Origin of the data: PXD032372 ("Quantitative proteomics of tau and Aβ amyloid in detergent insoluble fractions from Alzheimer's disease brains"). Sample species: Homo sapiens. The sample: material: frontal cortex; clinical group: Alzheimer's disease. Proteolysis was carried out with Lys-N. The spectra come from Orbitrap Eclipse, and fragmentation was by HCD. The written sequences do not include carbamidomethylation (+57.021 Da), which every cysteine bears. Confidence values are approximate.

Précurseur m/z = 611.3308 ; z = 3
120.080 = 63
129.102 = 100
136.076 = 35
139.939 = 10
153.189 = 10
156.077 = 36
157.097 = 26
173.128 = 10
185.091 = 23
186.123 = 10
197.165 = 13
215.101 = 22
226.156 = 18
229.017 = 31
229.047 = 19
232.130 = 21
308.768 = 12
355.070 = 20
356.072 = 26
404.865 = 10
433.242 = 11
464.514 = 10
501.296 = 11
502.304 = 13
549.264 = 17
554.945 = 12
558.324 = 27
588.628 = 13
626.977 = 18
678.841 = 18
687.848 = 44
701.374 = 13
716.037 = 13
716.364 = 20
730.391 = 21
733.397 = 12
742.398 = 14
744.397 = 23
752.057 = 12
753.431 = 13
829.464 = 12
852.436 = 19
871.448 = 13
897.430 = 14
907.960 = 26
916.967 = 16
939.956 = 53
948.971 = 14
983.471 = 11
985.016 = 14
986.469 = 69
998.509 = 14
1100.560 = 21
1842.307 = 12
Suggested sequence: KIINADSEDPKYIINV (0.90)
Formula: C82H134N20O27 | Calculated monoisotopic mass: 1830.9727 Da | Precursor error: -1.2 ppm | Bond coverage: 7 of 15 | Source protein: 26S proteasome regulatory subunit 7 (PSMC2, P35998) | Organism: Homo sapiens | Order not fixed by the main ion series: I2-S7, P10-Y12, N15-V16
Ions assigned: b9 at 986.469, b12^2 at 687.848, imm Y at 136.076, b13^2 at 744.397, y2-NH3 at 215.101, y2 at 232.130, y15^2 at 852.436, b12-H2O^2 at 678.841, b4-H2O^2 at 226.156, b7 at 742.398, b8 at 871.448, int(PKYI) at 502.304